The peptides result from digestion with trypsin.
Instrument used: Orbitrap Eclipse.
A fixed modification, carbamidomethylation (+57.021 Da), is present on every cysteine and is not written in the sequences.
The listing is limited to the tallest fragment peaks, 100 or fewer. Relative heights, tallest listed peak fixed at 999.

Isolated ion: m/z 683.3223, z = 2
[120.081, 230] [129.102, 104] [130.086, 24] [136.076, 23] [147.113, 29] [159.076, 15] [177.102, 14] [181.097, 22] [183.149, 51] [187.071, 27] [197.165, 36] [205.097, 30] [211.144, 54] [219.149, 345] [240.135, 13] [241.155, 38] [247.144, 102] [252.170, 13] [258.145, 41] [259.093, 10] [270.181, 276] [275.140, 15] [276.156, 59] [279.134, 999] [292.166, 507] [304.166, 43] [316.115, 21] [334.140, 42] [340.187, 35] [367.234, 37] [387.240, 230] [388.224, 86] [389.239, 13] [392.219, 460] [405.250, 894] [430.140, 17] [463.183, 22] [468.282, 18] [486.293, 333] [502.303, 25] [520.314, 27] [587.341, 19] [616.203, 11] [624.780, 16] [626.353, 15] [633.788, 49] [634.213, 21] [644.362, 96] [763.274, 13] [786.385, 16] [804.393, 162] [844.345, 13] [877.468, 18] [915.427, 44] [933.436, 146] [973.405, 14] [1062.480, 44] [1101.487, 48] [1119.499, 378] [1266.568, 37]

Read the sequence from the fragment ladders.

Precursor m/z 683.3223 at 2+ works out to 1364.630 Da neutral mass.

y fragments, read from the C-terminus, starting with one water and one proton (19.018):
y1 147.113: +128.095 = K
y2 276.156: +129.043 = E
y3 389.239: +113.083 = L/I
y4 486.293: +97.054 = P
y5 587.341: +101.048 = T
y6 644.362: +57.021 = G
y7 804.393: +160.031 = C(+57.02)
y8 933.436: +129.043 = E
y9 1062.480: +129.044 = E
y10 1119.499: +57.019 = G
y11 1266.568: +147.069 = F
Delta mass, final y ion to intact peptide (MH+): 99.07 = V

b ladder as read from the N-terminus, with a proton (1.007) as the base:
b2 247.144: +246.137 = a gap that could be F + V
b3 304.166: +57.022 = G

We match the spectrum to VFGEECGTPIEK, calculated mass 1364.628 Da. The steps do not tell L from I, so the letters chosen there are not shown by the ladders.

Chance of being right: 99%
Assigned peaks:
  147.113 y1
  276.156 y2
  389.239 y3
  486.293 y4
  587.341 y5
  644.362 y6
  804.393 y7
  933.436 y8
  1062.480 y9
  1119.499 y10
  1266.568 y11
  633.788 y11 2+
  247.144 b2
  304.166 b3
  129.102 y1-H2O
  130.086 y1-NH3
  258.145 y2-H2O
  468.282 y4-H2O
  626.353 y6-H2O
  786.385 y7-H2O
  915.427 y8-H2O
  1101.487 y10-H2O
  624.780 y11-H2O 2+
  219.149 a2
  316.115 internal GEE
  334.140 internal FGE
  340.187 internal PIE
  463.183 internal FGEE
  120.081 immonium F